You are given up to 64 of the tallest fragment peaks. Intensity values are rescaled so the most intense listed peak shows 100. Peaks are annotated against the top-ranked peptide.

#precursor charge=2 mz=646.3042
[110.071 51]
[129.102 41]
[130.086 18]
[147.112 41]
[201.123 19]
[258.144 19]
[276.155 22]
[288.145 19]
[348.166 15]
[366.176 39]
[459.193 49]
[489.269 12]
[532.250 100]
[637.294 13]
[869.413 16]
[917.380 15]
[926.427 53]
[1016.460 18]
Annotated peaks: 147.112: y1 +K, 276.155: y2 +E, 489.269: y4 +NV, 869.413: y7 +HNE, 926.427: y8 +G, 532.250: y9++ +H, 366.176: b3 +DIH, 917.380: b8, 459.193: b8++, 1016.460: b9 +V, 129.102: y1-H2O, 130.086: y1-NH3, 258.144: y2-H2O, 348.166: b3-H2O, 201.123: a2, 637.294: precursor-H2O++, 110.071: imm. H
Peptide matches:
#1 DIHGHNENVEK	very high
Theoretical neutral mass: 1290.5953 Da; Cleavages seen: 7 of 10; Measured neutral mass: 1290.594 Da

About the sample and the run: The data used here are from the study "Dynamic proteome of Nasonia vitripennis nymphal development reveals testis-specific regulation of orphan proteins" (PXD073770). This sample is of Nasonia vitripennis origin. Protein digestion was performed with trypsin. Instrument: Q Exactive HF.